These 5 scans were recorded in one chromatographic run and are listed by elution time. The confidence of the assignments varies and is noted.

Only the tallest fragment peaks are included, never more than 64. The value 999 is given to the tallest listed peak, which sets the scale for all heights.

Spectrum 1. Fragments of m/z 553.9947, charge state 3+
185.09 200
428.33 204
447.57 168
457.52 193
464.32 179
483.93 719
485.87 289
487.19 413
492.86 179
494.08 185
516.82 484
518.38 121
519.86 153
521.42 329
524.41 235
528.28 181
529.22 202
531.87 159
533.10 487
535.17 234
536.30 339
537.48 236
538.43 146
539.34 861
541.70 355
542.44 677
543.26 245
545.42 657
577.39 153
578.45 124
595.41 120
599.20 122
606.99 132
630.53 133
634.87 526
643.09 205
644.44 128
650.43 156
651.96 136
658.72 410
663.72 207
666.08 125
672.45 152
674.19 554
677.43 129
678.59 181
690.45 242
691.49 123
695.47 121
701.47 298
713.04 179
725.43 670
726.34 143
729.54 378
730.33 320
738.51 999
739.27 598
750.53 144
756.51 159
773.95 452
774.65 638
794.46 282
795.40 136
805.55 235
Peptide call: LAEK(+57.02)EKVDLLFLGK
Estimated confidence: 0.30
Competing matches: LAEKEK(+57.02)VDLLFLGK (prob. 0.30); LAEKE(+57.02)KVDLLFLGK (prob. 0.10); none of these (prob. 0.30)
Measured neutral mass: 1658.962 Da
Peak assignments (top candidate): {"185.09": "b2", "428.33": "b7^2", "464.32": "y4", "485.87": "b8^2", "516.82": "y9^2", "542.44": "b9^2", "577.39": "y5", "599.20": "b10^2", "672.45": "b11^2 or y6-H2O", "674.19": "y11^2", "690.45": "y6", "691.49": "y6 isotope", "738.51": "y12^2", "756.51": "b6", "773.95": "y13^2", "805.55": "y7"}

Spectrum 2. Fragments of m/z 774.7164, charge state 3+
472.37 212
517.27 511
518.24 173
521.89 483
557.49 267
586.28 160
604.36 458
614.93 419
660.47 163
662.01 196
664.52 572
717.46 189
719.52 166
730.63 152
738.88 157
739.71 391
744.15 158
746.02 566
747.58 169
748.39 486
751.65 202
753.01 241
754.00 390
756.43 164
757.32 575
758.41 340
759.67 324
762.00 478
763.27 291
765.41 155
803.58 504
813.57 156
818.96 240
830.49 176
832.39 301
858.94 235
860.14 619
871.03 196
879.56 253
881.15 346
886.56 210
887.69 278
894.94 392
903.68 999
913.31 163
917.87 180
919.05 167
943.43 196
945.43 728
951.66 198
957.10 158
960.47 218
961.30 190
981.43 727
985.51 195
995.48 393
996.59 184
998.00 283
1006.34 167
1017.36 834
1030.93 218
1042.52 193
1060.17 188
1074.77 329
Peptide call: none found
Measured neutral mass: 2321.127 Da

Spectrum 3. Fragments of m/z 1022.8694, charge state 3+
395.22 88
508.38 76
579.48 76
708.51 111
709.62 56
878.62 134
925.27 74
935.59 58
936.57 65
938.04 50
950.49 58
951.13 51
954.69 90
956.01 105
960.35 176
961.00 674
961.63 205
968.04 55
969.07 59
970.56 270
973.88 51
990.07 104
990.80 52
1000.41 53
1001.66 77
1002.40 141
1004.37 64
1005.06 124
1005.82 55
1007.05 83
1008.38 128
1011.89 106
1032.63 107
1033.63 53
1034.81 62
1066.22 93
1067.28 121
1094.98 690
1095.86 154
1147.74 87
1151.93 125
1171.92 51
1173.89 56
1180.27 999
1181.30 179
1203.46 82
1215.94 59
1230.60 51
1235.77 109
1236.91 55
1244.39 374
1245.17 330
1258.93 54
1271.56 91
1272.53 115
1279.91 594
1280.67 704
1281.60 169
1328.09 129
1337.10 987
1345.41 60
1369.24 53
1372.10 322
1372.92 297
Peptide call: VSHALAEGLGVIAC(+57.02)IGEKLDEREAGITEK selected as M+1
Estimated confidence: 0.15
Competing matches: VSHALAEGLGVIAC(+57.02)IGEKLDER(+0.98)EAGITEK (prob. 0.10); none of these (prob. 0.75)
Measured neutral mass: 3065.586 Da (M+1 peak)
Peak assignments (top candidate): {"395.22": "b4", "508.38": "b5", "579.48": "b6", "708.51": "b7", "709.62": "b7 isotope", "878.62": "b9", "935.59": "b10", "960.35": "b19^2 or y17^2", "961.00": "y27^3", "1032.63": "y9", "1033.63": "y9 isotope", "1066.22": "y19^2", "1094.98": "y20^2", "1147.74": "b12 or y10", "1244.39": "y23^2", "1279.91": "y24^2", "1345.41": "b26^2", "1372.10": "y26^2"}

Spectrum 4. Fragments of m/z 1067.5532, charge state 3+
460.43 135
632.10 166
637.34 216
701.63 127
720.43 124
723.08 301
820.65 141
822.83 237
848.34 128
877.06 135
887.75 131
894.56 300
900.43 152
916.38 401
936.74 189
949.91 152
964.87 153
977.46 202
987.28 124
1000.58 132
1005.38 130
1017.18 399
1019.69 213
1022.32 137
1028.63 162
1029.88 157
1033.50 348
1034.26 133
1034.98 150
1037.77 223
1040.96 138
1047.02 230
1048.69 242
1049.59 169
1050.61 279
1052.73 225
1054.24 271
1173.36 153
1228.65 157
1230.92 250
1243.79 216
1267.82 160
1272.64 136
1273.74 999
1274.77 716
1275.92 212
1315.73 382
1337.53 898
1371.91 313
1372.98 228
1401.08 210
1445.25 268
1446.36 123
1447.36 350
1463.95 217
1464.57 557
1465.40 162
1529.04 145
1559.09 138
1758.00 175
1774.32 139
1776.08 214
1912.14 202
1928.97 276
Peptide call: ELASQPDVDGFLVGGASLK(+43.01)PEFVDIINAKQ
Estimated confidence: 0.40
Competing matches: none of these (prob. 0.60)
Measured neutral mass: 3199.638 Da
Peak assignments: {"460.43": "y4", "723.08": "y12^2", "822.83": "b17^2", "900.43": "y8", "964.87": "b19^2", "987.28": "y28^3", "1230.92": "y23^2", "1272.64": "b12", "1273.74": "y11", "1274.77": "y11 isotope", "1401.08": "y26^2", "1463.95": "b28^2", "1912.14": "y18-NH3", "1928.97": "y18"}

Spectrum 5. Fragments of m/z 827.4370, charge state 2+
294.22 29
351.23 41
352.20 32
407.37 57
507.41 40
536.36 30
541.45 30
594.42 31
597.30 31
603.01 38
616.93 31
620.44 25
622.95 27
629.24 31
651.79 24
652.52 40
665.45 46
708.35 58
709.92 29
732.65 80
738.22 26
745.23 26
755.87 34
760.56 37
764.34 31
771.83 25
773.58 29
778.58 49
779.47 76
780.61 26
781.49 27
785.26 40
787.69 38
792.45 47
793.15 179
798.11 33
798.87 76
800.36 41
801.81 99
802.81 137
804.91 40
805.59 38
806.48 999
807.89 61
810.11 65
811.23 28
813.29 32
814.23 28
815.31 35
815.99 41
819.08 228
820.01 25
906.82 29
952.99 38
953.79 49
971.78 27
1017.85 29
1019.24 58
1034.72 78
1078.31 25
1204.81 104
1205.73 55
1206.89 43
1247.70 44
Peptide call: (+43.01)-FC(+57.02)VGLQKIEEIFK
Estimated confidence: 0.90
Molecular formula: C76H120N18O21S
From protein: Creatine kinase M-type (Ckm, P07310)
Organism: Mus musculus
Measured neutral mass: 1652.859 Da
Stretches of unproven order: Q6-K7, F12-K13
Peak assignments: {"294.22": "y2", "351.23": "b2", "407.37": "y3", "507.41": "b4", "536.36": "y4", "620.44": "b5", "652.52": "y11^2", "665.45": "y5", "732.65": "y12^2", "760.56": "y6-H2O", "778.58": "y6", "1034.72": "y8", "1204.81": "y10", "1205.73": "y10 isotope", "1247.70": "b10"}

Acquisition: Derived from Mus musculus. Protein cleavage by trypsin. Mass spectrometer LTQ Orbitrap Elite, fragmentation CID. Fragment tolerance: 0.5 m/z.